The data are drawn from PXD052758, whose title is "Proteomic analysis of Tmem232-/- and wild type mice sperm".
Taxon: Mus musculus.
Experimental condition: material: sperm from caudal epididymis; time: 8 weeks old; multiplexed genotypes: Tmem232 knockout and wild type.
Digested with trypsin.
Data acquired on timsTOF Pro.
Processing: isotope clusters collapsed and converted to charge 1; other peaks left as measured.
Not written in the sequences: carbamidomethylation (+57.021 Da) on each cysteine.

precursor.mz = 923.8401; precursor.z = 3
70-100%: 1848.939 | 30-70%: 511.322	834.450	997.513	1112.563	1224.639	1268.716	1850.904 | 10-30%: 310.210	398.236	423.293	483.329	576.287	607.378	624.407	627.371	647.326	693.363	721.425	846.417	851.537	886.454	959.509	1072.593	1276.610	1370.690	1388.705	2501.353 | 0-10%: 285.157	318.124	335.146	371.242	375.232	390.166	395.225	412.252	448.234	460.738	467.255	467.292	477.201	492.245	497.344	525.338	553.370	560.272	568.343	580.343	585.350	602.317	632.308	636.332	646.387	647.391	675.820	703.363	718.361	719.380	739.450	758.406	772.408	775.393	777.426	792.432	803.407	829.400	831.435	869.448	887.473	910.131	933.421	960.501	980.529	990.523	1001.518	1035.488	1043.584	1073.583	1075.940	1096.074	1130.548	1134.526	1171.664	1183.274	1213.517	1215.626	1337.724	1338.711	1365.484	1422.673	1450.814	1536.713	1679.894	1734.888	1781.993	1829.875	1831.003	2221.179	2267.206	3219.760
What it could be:
1. IAASLQSQSPEYLLPVLIQAAQLCR (almost certain, 98%)
PTMs: only the fixed ones | Explained intensity: 28% | Backbone bonds with an ion: 13 of 24 | Source protein: Signal recognition particle subunit SRP72 (Srp72, F8VQC1) | Species: Mus musculus | Order not shown by the fragments: I1-S9, P10-E11, Y12-L13, C24-R25
Marked peaks: 335.146 is y2, 448.234 is y3, 576.287 is y4, 647.326 is y5, 718.361 is y6, 846.417 is y7, 959.509 is y8, 1072.593 is y9, 1171.664 is y10, 1268.716 is y11, 886.454 is b9, 1112.563 is b11, 1388.705 is b13, 318.124 is y2-17, 829.400 is y7-17, 869.448 is b9-17, 1370.690 is b13-18, 1679.894 is b16-18, 310.210 is int(LPV), 390.166 is int(PEY), 423.293 is int(LLPV), 477.201 is int(SPEY)